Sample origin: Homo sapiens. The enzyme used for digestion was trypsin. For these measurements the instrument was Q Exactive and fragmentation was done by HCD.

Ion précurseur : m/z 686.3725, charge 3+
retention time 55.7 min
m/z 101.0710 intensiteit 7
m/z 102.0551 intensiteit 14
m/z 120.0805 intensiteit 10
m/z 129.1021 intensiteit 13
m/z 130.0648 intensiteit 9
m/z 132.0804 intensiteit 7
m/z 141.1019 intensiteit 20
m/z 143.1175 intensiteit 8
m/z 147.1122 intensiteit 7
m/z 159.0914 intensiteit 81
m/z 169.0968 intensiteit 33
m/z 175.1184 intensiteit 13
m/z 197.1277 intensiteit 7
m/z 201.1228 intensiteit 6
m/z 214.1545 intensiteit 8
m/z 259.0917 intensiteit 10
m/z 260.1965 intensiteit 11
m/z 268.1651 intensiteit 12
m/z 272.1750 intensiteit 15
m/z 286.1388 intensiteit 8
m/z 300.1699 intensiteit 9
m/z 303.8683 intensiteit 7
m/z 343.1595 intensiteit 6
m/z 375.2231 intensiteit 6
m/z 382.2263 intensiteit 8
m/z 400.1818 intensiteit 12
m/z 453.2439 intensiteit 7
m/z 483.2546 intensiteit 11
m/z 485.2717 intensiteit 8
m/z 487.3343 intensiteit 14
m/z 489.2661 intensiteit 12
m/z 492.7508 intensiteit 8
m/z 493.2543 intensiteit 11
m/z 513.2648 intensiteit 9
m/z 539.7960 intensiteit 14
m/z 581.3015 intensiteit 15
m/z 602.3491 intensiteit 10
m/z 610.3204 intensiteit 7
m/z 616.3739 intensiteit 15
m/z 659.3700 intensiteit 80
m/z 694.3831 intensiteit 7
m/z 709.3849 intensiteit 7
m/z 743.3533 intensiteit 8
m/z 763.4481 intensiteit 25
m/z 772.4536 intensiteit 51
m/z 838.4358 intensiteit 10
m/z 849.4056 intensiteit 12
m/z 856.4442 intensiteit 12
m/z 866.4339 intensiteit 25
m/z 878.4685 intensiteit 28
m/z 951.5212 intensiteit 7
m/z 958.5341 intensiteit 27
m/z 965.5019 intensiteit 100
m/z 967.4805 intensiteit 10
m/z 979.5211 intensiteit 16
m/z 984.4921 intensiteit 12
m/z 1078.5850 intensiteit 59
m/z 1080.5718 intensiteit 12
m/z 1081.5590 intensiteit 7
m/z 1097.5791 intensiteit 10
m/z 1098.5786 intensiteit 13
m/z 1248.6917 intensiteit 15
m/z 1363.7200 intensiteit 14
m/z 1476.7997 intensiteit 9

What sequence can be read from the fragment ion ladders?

The precursor, m/z 686.3725 with charge state 3+, has neutral mass 2056.096 Da.

y ions: C-terminus first, starting mass water plus a proton (19.018):
y1 175.1184: +156.1006 = R
y? 487.3343: +312.2159 = tentatively R + R
y? 616.3739: +129.0396 = E
y? 763.4481: +147.0742 = F
y? 878.4685: +115.0204 = D
y? 965.5019: +87.0334 = S
y? 1078.5850: +113.0831 = L/I
y? 1248.6917: +170.1067 = perhaps A + V, or G + L/I (order unknown)
y? 1363.7200: +115.0283 = D
y? 1476.7997: +113.0797 = L/I
MH+ exceeds the last y ion by 580.30, corresponding to residues left unassigned

b series, read from the N-terminus, starting from a proton (1.007):
b2 169.0968: +168.0895 = perhaps A + P (order unknown)
b3 268.1651: +99.0683 = V
b5 453.2439: +185.0788 = perhaps A + N, or G + Q (order unknown)
b6 581.3015: +128.0576 = Q
b7 694.3831: +113.0816 = L/I
b9 866.4339: +172.0508 = perhaps D + G (order unknown)
b10 979.5211: +113.0872 = L/I

Between the cleavages of b 866.4339 and y 1248.6917, by the precursor mass: 57.02 = G

These singly charged ions give only part of the sequence: (168.0895 Da)V(185.0788 Da)QLDGLLSDFE(312.2159 Da)R. Leu and Ile weigh the same, so both are written L.

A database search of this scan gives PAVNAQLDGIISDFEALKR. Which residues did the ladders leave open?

PA weighs 168.090, for the gap of 168.0895.
NA weighs 185.080, for the gap of 185.0788.
ALK weighs 312.216, for the gap of 312.2159.
Peptide mass: 2056.095 Da (calculated).

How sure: 0.99
Ions assigned:
- y8+, 965.5019
- y9+, 1078.5850
- b2+, 169.0968
- y7+, 878.4685
- b9+, 866.4339
- y6+, 763.4481
- a2+, 141.1019
- b10+, 979.5211
- y5+, 616.3739
- b6+, 581.3015
- y11+, 1248.6917
- y12+, 1363.7200
- y4+, 487.3343
- y9++, 539.7960
- immonium E, 102.0551
- y1+, 175.1184
- b3+, 268.1651
- b9-NH3+, 849.4056
- y8++, 483.2546
- a9+, 838.4358
- immonium F, 120.0805
- y13+, 1476.7997
- y6++, 382.2263
- internal LDG, 286.1388
- b5+, 453.2439
- a10+, 951.5212
- b7+, 694.3831
- immonium Q, 101.0710
- internal IS, 201.1228